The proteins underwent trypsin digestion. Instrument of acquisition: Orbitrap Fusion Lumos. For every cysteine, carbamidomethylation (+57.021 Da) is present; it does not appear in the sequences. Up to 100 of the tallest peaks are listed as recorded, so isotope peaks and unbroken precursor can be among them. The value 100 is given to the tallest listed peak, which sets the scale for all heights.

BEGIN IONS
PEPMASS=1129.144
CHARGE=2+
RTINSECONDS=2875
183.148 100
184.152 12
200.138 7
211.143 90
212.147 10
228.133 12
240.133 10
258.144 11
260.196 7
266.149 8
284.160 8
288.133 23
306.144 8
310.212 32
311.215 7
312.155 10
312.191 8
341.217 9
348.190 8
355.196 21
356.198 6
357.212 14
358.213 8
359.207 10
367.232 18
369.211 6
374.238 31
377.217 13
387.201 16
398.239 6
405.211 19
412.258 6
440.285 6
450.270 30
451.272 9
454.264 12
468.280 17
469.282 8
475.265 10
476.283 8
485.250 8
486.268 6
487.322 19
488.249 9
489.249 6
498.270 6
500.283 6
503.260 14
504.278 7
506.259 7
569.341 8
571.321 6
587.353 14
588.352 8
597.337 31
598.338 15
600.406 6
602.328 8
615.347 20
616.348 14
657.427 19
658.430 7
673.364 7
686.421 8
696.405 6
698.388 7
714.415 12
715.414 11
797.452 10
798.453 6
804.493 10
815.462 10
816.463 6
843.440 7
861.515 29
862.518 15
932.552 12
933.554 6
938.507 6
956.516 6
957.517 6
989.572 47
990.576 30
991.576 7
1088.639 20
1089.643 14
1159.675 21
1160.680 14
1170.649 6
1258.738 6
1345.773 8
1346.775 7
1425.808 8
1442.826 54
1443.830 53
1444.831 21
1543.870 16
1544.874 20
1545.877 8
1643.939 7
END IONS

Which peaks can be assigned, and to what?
{"260.20": "y2", "374.24": "y3", "487.32": "y4", "600.41": "y5", "657.43": "y6", "804.49": "y7", "861.52": "y8", "932.55": "y9", "989.57": "y10", "1088.64": "y11", "1159.68": "y12", "1258.74": "y13", "1345.77": "y14", "1442.83": "y15", "1543.87": "y16", "211.14": "b2", "310.21": "b3", "367.23": "b4", "468.28": "b5", "615.35": "b6", "714.42": "b7", "815.46": "b8", "357.21": "y3-NH3", "1425.81": "y15-NH3", "450.27": "b5-H2O", "597.34": "b6-H2O", "696.41": "b7-H2O", "797.45": "b8-H2O", "183.15": "a2", "440.29": "a5", "587.35": "a6", "686.42": "a7", "200.14": "IN-CO internal", "228.13": "IN internal", "240.13": "VGT-H2O internal", "258.14": "VGT internal", "266.15": "PSV-H2O internal", "284.16": "PSV internal", "288.13": "GTF-H2O internal", "306.14": "GTF internal", "341.22": "LIN internal", "348.19": "TFV internal", "355.20": "PSVA internal", "398.24": "GLIN internal", "405.21": "VGTF internal", "454.26": "PSVAV internal", "184.15": "a2 13C", "212.15": "b2 13C", "311.22": "b3 13C", "356.20": "PSVA internal 13C", "451.27": "b5-H2O 13C", "469.28": "b5 13C", "588.35": "a6 13C", "598.34": "b6-H2O 13C", "616.35": "b6 13C", "658.43": "y6 13C", "798.45": "b8-H2O 13C", "816.46": "b8 13C", "862.52": "y8 13C", "933.55": "y9 13C", "990.58": "y10 13C", "991.58": "y10 13C2", "1089.64": "y11 13C", "1160.68": "y12 13C", "1346.78": "y14 13C", "1443.83": "y15 13C", "1444.83": "y15 13C2", "1544.87": "y16 13C", "1545.88": "y16 13C2"}

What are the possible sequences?
PIVGTFVTPSVAVGAGFGLINIK - near certain

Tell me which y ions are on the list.
y2, y3, y4, y5, y6, y7, y8, y9, y10, y11, y12, y13, y14, y15 and y16.

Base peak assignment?
The ion a2 accounts for m/z 183.148: the first 2 residues (PI), charge 1+, minus CO.

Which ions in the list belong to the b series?
b2, b3, b4, b5, b6, b7 and b8.